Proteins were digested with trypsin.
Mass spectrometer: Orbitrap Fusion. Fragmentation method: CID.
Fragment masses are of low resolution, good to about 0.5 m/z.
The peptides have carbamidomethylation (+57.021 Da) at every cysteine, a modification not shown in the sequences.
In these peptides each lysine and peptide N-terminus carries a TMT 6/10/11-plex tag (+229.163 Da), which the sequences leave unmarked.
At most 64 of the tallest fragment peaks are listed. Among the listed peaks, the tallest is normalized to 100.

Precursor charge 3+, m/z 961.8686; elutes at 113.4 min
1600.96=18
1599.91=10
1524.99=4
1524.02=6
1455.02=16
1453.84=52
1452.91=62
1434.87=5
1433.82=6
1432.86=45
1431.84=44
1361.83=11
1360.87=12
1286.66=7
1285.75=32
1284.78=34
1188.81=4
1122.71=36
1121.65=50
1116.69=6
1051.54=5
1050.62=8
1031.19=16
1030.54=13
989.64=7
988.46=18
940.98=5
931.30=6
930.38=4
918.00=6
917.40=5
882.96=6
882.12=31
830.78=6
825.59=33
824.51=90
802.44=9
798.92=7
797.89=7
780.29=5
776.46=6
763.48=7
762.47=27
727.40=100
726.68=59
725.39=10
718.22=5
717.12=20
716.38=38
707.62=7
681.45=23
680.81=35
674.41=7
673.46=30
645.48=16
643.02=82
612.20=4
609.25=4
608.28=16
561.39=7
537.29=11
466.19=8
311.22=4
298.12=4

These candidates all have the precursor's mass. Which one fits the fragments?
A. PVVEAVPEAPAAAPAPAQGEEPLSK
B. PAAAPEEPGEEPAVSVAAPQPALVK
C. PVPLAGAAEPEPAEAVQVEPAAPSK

Option A: PVVEAVPEAPAAAPAPAQGEEPLSK. b and y ions matched: 23 for A, 2 for B and 4 for C.

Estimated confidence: 0.99
Explained peaks: y12(2+) 727.40, b6 824.51, y10(2+) 643.02, y12 1452.91, y12 iso1 1453.84, b9 1121.65, b13 iso1 1432.86, b13 1431.84, b13(2+) 716.38, b9 iso1 1122.71, b12(2+) 680.81, y10 1284.78, b6 iso1 825.59, y10 iso1 1285.75, y16(2+) 882.12, y4 673.46, y13(2+) 762.47, y7 988.46, b11(2+) 645.48, y19(2+) 1030.54, b12 1360.87, b12 iso1 1361.83, b5 725.39, b15 1599.91, y5 802.44, b8 1050.62, y6(2+) 466.19, y4 iso1 674.41, y7 iso1 989.64, y14(2+) 797.89, y8 1116.69, b8 iso1 1051.54, y17(2+) 917.40